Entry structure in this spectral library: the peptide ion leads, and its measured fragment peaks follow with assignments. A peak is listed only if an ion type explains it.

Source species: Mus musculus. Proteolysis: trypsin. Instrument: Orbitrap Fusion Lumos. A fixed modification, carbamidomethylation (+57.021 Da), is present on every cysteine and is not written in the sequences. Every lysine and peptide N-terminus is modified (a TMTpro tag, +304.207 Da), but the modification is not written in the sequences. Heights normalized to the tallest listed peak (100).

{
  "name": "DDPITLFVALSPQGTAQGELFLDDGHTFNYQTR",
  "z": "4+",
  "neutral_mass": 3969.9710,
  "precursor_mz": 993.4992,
  "mass_to_charge": [110.071,120.081,136.075,167.081,171.113,175.119,183.149,185.092,187.071,198.123,201.123,211.144,226.118,261.159,283.140,295.139,305.214,313.149,384.188,404.225,420.241,535.268,553.262,567.287,583.282,632.321,681.331,717.410,745.404,828.442,846.452,929.447,931.545,941.526,959.535,1066.502,1106.605,1123.527,1205.676,1221.537,1238.554,1248.087,1276.711,1353.580,1466.666,1596.710,1613.732,1726.813,1912.877],
  "I": [5,25,8,2,2,7,3,4,2,3,3,3,12,3,7,3,8,2,3,4,5,41,2,3,2,19,5,2,16,100,40,14,2,52,34,4,24,33,3,2,24,4,4,16,9,2,10,7,8],
  "ion": ["immonium H","immonium F","immonium Y","internal SP-H2O","internal VA","y1","internal PI-CO","internal SP","internal GE","internal PQ-CO","internal LS","internal PI","internal PQ","internal LF","internal PQG","internal SPQ-H2O","cleaved tag","internal SPQ","internal PQGT","y3","b1","b2","y9-H2O^2+","y4","internal PQGTAQ","b3","y5","a4","b4","b5-H2O","b5","y7","a6","b6-H2O","b6","y8","b7","y9","b8","y10-NH3","y10","y22^2+","b9","y11","y12","y13-NH3","y13","y14","y16"]
}
ID confidence: 99%

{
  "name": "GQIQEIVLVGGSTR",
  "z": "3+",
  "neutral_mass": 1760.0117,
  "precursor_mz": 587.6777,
  "mass_to_charge": [158.092,175.119,185.165,213.160,215.139,240.098,242.150,243.134,258.108,259.140,305.214,362.236,363.199,371.192,420.220,460.215,462.300,477.241,490.294,575.383,576.310,603.378,672.366,689.394,731.437,788.462,832.484,843.452,860.479,901.546,973.562,1030.587,1072.632,1158.645],
  "I": [5,16,6,5,3,3,4,2,14,4,11,9,2,3,11,6,6,46,72,7,39,60,2,42,36,37,5,3,100,13,12,13,4,1],
  "ion": ["y1-NH3","y1","internal IV-CO","internal IV","internal EI-CO","internal QE-H2O","internal QI","internal EI","internal QE","y2-NH3","cleaved tag","b1","y3","internal IQE","y4","y5-NH3","a2","y5","b2","a3","y6","b3","y7-NH3","y7","b4","y8","a5","b5-NH3","b5","y9","b6","y10","b7","y11"]
}
ID confidence: 99%

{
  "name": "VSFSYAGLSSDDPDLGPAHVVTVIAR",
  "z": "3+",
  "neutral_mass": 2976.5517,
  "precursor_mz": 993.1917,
  "mass_to_charge": [110.071,120.081,136.075,147.076,155.082,157.108,158.092,175.071,175.119,185.092,201.123,207.112,209.103,209.139,213.087,229.129,235.108,237.134,246.156,282.181,290.097,300.192,305.214,306.156,308.172,328.114,342.214,359.240,363.178,376.288,404.283,405.125,447.780,458.308,473.304,491.315,531.823,559.357,605.341,610.388,620.372,638.382,658.424,697.419,707.404,725.415,757.492,860.483,870.468,888.478,894.551,959.515,965.587,1016.536,1062.641,1101.629,1119.662,1129.621,1232.746,1347.771,1444.825,1533.735,1674.882],
  "I": [36,10,40,4,5,5,9,5,31,10,8,7,5,12,33,5,7,11,9,5,7,6,33,10,5,12,7,7,12,19,57,8,10,9,5,22,5,26,4,7,6,36,83,7,35,67,72,18,11,36,40,38,18,65,54,9,100,12,56,13,72,10,4],
  "ion": ["immonium H","immonium F","immonium Y","internal SS-CO","internal GP","y1-H2O","y1-NH3","internal SS","y1","internal DP-CO","internal LS","internal SF-CO","internal AH","internal HV-CO","internal DP","y2-NH3","internal SF","internal HV","y2","internal VVT-H2O","internal SSD","internal VVT","cleaved tag","internal PAH","internal AHV","internal DDP","y3-NH3","y3","internal GPAH","a1","b1","internal SSDD","y8^2+","y4","b2-H2O","b2","y10^2+","y5","internal PAHVVT","a3","b3-H2O","b3","y6","a4","b4-H2O","b4","y7","a5","b5-H2O","b5","y8","b6","y9","b7","y10","a8","y11","b8","y12","y13","y14","b12","y16"]
}
ID confidence: 99%

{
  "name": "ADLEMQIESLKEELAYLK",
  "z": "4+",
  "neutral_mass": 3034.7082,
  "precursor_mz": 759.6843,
  "mass_to_charge": [136.076,214.155,215.139,242.150,243.134,259.092,260.106,305.214,312.156,330.166,376.251,451.320,491.278,546.393,562.352,564.404,576.367,604.363,633.426,675.435,691.394,705.411,727.467,733.405,762.467,798.504,804.478,836.451,846.435,864.445,911.587,964.508,974.491,992.503,1040.630,1105.587,1169.673,1234.628,1303.649,1601.975,1715.062,1802.089,1867.047,1931.131,1996.091,2044.222,2097.137,2125.131,2238.217],
  "I": [9,1,2,1,3,2,10,12,3,1,4,50,16,2,6,30,1,18,6,2,7,4,22,100,12,16,6,3,2,36,6,4,1,45,2,10,3,3,3,4,1,4,6,3,3,2,1,8,3],
  "ion": ["immonium Y","internal QI-CO","internal LE-CO","internal QI","internal LE","internal EE","internal MQ","cleaved tag","internal IES-H2O","internal IES","b1","y1","b2","y2-H2O","internal KE","y2","a3","b3","internal SLK","internal LKE","internal KEE","a4","y3","b4","internal ESLK","y4","internal LKEE","a5","b5-H2O","b5","y5","a6","b6-H2O","b6","y6","b7","y7","b8","b9-H2O","y8","y9","y10","b11","y11","b12","y12","a13","b13","b14"]
}
ID confidence: 99%